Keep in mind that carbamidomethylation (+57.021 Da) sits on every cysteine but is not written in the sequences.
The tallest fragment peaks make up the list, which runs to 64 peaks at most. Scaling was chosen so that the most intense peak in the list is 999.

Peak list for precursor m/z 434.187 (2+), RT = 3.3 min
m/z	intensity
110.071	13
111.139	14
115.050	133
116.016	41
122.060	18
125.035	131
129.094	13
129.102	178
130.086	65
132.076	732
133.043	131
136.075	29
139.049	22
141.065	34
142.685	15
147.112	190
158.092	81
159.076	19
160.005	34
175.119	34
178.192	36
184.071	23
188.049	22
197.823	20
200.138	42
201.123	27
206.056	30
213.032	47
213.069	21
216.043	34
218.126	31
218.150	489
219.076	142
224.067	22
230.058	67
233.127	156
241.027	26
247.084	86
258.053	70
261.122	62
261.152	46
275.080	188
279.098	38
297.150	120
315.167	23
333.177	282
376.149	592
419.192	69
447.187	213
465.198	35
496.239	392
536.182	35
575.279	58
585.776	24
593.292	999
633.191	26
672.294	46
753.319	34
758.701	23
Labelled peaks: 147.11 (y1 +K) | 218.15 (y2 +A) | 333.18 (y3 +D) | 496.24 (y4 +Y) | 593.29 (y5 +P) | 297.15 (y5^2+) | 753.32 (y6 +C) | 275.08 (b2 +NC) | 129.10 (y1-H2O) | 130.09 (y1-NH3) | 200.14 (y2-H2O) | 201.12 (y2-NH3) | 315.17 (y3-H2O) | 575.28 (y5-H2O) | 258.05 (b2-NH3) | 633.19 (b5-NH3) | 247.08 (a2) | 233.13 (int(PY-CO)) | 261.12 (int(PY)) | 279.10 (int(YD)) | 376.15 (int(PYD)) | 447.19 (int(PYDA)) | 536.18 (int(CPYD)) | 133.04 (C(cam) immonium) | 136.08 (Y immonium)
Top candidate: NCPYDAK
Confidence: 0.99
Modifications: only the fixed ones | Chemical formula: C36H54N10O13S | Calculated monoisotopic mass: 866.3593 Da | Intensity explained: 68% | Measured neutral mass: 866.359 Da

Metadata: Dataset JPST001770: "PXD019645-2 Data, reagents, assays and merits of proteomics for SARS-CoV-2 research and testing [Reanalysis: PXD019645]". For digestion, trypsin was used. Tandem mass spectra were obtained on Orbitrap Fusion Lumos.